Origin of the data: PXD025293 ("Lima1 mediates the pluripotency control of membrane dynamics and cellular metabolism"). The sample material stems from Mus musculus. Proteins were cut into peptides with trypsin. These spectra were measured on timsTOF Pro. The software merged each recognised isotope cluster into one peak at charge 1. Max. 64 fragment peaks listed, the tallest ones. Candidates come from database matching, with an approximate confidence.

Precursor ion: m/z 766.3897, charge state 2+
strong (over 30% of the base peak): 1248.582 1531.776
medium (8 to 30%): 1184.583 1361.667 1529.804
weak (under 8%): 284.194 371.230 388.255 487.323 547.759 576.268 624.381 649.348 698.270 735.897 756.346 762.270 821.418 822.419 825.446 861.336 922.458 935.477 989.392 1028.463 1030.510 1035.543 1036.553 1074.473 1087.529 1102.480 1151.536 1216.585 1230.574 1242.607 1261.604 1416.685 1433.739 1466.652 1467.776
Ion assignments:
388.255 y3
487.323 y4
624.381 y5
547.759 y8++
1151.536 y9
576.268 y9++
1248.582 y10
1361.667 y11
284.194 b3
371.230 y3-NH3
1030.510 y8-CH4SO
1087.529 y9-CH4SO
1184.583 y10-CH4SO
1531.776 p
762.270 int(PGC[Carbamidomethyl]M[Oxidation]YH)
Best candidate: GLLPGC[Carbamidomethyl]M[Oxidation]YHVQLK
Match confidence: 0.99
Not ruled out: nothing close
Elemental formula: C68H110N18O18S2
Calculated mass: 1530.7687 Da
Error: -2.5 ppm
Bonds covered: 7 of 12
Taxon: Mus musculus
Precursor neutral mass: 1530.765 Da